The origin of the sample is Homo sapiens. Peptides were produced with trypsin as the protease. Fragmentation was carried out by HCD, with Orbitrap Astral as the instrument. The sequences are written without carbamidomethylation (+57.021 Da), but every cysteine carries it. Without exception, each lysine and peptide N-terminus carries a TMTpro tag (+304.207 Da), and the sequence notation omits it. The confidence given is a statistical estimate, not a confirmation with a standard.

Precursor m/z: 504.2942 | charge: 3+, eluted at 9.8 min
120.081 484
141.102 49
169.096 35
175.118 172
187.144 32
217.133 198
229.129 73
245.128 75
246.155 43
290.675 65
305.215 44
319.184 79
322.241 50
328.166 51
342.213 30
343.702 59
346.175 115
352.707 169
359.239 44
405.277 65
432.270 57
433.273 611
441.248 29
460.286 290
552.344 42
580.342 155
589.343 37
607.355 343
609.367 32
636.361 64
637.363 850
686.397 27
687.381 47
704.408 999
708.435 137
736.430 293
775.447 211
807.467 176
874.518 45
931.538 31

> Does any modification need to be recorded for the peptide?
No, there is none to report.

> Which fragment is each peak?
120.081 F immonium, 141.102 int AP-CO, 169.096 int AP, 175.118 y1, 217.133 int PF-CO, 229.129 y2-NH3, 245.128 int PF, 246.155 y2, 305.215 cleaved tag, 328.166 int PFT-H2O, 342.213 y3-NH3, 343.702 y6-H2O(2+), 346.175 int PFT, 352.707 y6(2+), 359.239 y3, 405.277 a1, 433.273 b1, 460.286 y4, 552.344 a2, 580.342 b2, 589.343 y5-H2O, 607.355 y5, 609.367 a3, 637.363 b3, 686.397 y6-H2O, 687.381 y6-NH3, 704.408 y6, 708.435 a4, 736.430 b4, 775.447 y7, 807.467 b5, 874.518 y8, 931.538 y9

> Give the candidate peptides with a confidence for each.
#1 QFGVAPFTIAR, firm, 99%